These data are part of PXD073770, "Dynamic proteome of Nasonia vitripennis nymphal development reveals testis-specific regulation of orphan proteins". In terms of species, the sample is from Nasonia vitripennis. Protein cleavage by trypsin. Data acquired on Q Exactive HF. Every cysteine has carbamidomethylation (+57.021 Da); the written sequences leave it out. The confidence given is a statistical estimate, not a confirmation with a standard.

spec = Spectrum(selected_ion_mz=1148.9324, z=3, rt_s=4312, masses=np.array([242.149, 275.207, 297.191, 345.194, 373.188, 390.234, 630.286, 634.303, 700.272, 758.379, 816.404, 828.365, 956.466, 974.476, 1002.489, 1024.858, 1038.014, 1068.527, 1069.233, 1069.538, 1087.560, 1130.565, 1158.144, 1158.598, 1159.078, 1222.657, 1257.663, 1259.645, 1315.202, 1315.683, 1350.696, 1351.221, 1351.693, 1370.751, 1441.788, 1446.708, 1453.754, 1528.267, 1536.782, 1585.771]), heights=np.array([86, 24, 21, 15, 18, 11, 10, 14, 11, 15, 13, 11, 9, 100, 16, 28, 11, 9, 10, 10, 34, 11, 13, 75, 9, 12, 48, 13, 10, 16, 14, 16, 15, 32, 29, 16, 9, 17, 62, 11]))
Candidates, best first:
- VAAMPAGFAGEKPFATENTLAIVALPKDEDDKK | probable, 90%
PTMs: none; Molecular formula: C154H246N38O49S; Precursor error: +3.1 ppm; Share of listed intensity explained: 72%; Bonds covered: 14 of 32
Assigned peaks:
| m/z | ion |
|---|---|
| 242.149 | b3 |
| 275.207 | y2 |
| 345.194 | a4 |
| 373.188 | b4 |
| 390.234 | y3 |
| 634.303 | y5 |
| 700.272 | int(PKDEDD) |
| 816.404 | b9 |
| 956.466 | y8-H2O |
| 974.476 | y8 |
| 1038.014 | b21++ |
| 1069.538 | y9-H2O |
| 1087.560 | y9 |
| 1130.565 | b12 |
| 1158.598 | y10 |
| 1257.663 | y11 |
| 1350.696 | y25++ |
| 1370.751 | y12 |
| 1441.788 | y13 |
| 1528.267 | b30++ |
| 1536.782 | y29++ |
| 1585.771 | b31++ |